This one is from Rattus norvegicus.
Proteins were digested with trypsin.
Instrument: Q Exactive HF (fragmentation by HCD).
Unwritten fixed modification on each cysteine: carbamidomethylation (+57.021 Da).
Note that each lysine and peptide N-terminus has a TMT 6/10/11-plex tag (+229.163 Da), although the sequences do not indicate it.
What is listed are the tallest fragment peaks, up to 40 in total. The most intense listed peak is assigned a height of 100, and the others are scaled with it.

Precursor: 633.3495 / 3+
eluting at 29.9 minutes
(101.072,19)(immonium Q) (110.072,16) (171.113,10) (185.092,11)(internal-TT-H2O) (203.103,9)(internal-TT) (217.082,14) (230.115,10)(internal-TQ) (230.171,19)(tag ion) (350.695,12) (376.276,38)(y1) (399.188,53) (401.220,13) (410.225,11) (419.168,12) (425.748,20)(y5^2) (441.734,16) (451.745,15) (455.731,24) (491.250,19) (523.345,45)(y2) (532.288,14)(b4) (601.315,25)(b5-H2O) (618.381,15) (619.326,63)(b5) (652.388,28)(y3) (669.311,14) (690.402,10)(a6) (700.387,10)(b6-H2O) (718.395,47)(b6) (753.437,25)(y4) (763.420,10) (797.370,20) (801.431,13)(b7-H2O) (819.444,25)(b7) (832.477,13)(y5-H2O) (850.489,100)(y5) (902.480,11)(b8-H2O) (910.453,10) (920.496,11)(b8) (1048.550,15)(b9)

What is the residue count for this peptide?
14 residues in total.

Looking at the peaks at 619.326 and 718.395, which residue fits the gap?
For a gap of 99.069, the match is valine (V), with residue mass 99.068.

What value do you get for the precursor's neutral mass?
That works out to 1897.027 Da: (m/z − 1.00728) × 3.

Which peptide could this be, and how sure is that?
SSGASVTTQPTEFK
ID confidence: 99%

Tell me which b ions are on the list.
b4, b5, b6, b7, b8 and b9.

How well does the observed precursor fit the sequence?
The calculated value is m/z 633.3472, and the resulting error is +3.6 ppm.

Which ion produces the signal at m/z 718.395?
m/z: 718.395 | Ion: b6 | Description: the first 6 residues (SSGASV), charge 1+

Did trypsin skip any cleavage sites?
Missed sites: 0.